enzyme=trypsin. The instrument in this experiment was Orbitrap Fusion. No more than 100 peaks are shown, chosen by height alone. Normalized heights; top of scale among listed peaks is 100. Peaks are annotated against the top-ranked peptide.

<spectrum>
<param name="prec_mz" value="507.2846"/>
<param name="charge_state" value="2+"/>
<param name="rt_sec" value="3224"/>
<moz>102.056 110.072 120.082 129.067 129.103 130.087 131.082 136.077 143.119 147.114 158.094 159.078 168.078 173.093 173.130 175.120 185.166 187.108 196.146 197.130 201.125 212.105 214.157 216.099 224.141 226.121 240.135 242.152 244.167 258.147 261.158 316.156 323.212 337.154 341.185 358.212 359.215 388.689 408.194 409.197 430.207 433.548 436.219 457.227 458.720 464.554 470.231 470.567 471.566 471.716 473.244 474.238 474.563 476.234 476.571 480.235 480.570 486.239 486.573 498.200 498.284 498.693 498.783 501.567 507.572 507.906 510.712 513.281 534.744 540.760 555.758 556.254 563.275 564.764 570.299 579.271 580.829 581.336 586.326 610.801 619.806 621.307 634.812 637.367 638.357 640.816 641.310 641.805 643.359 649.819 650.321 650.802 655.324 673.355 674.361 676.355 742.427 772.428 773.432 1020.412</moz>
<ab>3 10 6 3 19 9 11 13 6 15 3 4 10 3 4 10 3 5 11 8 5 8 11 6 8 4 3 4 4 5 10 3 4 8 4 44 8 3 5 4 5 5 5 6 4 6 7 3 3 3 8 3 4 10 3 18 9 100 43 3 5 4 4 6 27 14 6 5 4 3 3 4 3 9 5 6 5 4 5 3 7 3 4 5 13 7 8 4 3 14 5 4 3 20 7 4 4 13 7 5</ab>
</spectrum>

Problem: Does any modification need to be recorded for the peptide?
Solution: No, none to report.

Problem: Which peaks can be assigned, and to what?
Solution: y1 = 147.11; y2 = 261.16; y3 = 358.21; y4 = 473.24; y5 = 586.33; y6 = 673.36; y7 = 772.43; b2 = 242.15; y1-H2O = 129.10; y1-NH3 = 130.09; y3-NH3 = 341.19; b2-H2O = 224.14; b3-H2O = 323.21; b6-H2O = 638.36; a2 = 214.16; precursor-H2O^2+ = 498.28; SLD internal = 316.16; y3 isotope = 359.22; precursor-H2O^2+ isotope = 498.78; y6 isotope = 674.36; y7 isotope = 773.43

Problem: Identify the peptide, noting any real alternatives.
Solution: QLVSLDPNK
Assignment confidence: 99%

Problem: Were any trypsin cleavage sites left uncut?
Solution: There are none.

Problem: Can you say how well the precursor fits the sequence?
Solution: Calc. m/z 507.2849, error -0.7 ppm.

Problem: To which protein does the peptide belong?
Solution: Serpin domain-containing protein (A0A8D1PMR6), residues 86 to 94; the same sequence is also encoded elsewhere (other genes: 1).

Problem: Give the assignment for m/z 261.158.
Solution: The signal at m/z 261.158 corresponds to y2, namely the last 2 residues (NK), charge 1+.